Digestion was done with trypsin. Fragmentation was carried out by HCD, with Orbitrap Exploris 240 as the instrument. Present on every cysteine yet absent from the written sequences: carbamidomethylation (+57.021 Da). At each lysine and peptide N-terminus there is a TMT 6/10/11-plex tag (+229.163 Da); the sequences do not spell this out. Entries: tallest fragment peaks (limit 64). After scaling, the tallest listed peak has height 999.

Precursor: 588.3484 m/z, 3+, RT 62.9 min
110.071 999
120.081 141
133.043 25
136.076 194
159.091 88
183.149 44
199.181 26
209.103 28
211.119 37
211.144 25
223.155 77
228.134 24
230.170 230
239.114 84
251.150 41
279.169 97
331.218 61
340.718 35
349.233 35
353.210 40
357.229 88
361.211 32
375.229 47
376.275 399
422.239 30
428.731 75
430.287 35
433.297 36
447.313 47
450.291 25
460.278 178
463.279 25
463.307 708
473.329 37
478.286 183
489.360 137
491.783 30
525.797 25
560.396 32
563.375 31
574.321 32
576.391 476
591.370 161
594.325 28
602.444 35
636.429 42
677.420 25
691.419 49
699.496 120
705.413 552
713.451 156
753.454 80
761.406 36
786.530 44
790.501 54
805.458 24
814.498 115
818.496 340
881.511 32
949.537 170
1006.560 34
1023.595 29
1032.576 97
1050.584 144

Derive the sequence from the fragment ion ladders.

Precursor m/z 588.3484, charge 3+, neutral mass 1762.023 Da.

The y ladder begins at 19.018 (water plus a proton) and is read from the C-terminus:
y1 376.275: +357.257 = K(+229.16)
y2 463.307: +87.032 = S
y3 576.391: +113.084 = L/I
y4 713.451: +137.060 = H
y5 814.498: +101.047 = T
MH+ minus the last y ion: 948.53 = a gap, not read here

From the N-terminus, the b series, with one proton (1.007) as its origin:
b1 331.218: +330.211 = T with the terminal +229.16
b2 478.286: +147.068 = F
b3 591.370: +113.084 = L/I
b4 705.413: +114.043 = N
b5 818.496: +113.083 = L/I
b6 949.537: +131.041 = M
b7 1050.584: +101.047 = T

The matched peptide is TFINLMTHISK, calculated mass 1762.022 Da. Note that the steps do not separate L from I.

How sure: very strong, 99%
Ions assigned: 110.071 is imm H, 120.081 is imm F, 211.119 is int TH-CO, 223.155 is int HI-CO, 228.134 is int IN, 230.170 is whole tag, 239.114 is int TH, 251.150 is int HI, 331.218 is b1, 357.229 is y4++, 376.275 is y1, 450.291 is a2, 460.278 is b2-H2O, 463.307 is y2, 478.286 is b2, 563.375 is a3, 576.391 is y3, 591.370 is b3, 594.325 is b8++, 677.420 is a4, 705.413 is b4, 713.451 is y4, 790.501 is a5, 814.498 is y5, 818.496 is b5, 949.537 is b6, 1032.576 is b7-H2O, 1050.584 is b7